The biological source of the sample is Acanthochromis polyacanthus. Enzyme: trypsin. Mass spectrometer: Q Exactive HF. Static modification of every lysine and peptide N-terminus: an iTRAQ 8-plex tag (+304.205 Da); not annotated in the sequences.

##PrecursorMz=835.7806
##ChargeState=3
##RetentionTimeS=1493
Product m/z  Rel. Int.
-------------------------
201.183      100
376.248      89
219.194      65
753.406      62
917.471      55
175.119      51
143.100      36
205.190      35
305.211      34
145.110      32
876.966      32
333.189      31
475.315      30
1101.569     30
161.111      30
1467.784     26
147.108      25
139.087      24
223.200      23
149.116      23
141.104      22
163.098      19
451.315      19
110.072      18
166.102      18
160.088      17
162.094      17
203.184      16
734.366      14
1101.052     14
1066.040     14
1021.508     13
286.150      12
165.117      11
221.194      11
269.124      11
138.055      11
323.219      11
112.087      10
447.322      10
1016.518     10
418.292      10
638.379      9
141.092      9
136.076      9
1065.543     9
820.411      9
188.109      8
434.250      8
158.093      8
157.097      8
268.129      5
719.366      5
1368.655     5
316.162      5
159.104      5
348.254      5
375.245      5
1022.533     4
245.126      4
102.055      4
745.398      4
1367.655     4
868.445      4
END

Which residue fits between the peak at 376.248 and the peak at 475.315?
Subtraction gives 99.067, which matches the residue mass of valine (V) (99.068).

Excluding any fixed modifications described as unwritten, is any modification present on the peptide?
None.

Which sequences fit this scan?
AVYDERPPGSLVPTSVAEASR
Estimated probability: 0.99

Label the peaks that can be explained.
* 102.055 = imm. E
* 112.087 = imm. R-17
* 136.076 = imm. Y
* 158.093 = y1-17
* 175.119 = y1
* 245.126 = y2-17
* 305.211 = cleaved tag
* 316.162 = y3-17
* 333.189 = y3
* 348.254 = a1
* 376.248 = b1
* 447.322 = a2
* 475.315 = b2
* 638.379 = b3
* 719.366 = y7
* 745.398 = b11^2
* 753.406 = b4
* 820.411 = y8
* 868.445 = y17-17^2
* 876.966 = y17^2
* 917.471 = y9
* 1016.518 = y10
* 1021.508 = b6-17
* 1065.543 = y20^2
* 1066.040 = y20^2+i
* 1467.784 = y15